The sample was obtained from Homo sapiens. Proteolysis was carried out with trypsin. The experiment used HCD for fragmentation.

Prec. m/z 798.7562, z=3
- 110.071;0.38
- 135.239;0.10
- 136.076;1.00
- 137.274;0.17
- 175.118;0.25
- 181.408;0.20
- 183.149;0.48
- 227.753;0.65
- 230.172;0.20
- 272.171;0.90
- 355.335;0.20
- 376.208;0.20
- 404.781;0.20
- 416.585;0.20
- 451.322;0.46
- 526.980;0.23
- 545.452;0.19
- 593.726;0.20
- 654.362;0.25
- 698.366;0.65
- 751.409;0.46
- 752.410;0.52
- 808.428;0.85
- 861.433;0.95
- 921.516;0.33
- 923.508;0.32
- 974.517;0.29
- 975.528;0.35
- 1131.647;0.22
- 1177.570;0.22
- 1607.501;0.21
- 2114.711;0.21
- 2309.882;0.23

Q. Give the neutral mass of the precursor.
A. 2393.247 Da [(m/z − 1.00728) × 3].

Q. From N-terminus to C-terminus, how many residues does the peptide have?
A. A total of 19 residues.

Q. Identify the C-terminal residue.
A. Arginine, R.

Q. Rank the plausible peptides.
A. (tmtpro)-ETYYLSDSPLLGPPVGEPR
Reliability: 99%
Next best: none found

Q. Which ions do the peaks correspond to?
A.
136.076,Y immonium
175.118,y1
272.171,y2
376.208,y7++
654.362,y6
698.366,b3
751.409,y7
808.428,y8
861.433,b4
921.516,y9
974.517,b5
975.528,b5 13C
1131.647,y11

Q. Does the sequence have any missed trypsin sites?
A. No missed cleavages.

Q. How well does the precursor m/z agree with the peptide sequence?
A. Compared with the calculated m/z (798.7553), the error amounts to +1.2 ppm.

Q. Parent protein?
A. G2 and S phase-expressed protein 1 (GTSE1, Q9NYZ3), residues 164 to 182.

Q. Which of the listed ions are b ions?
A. b3, b4 and b5.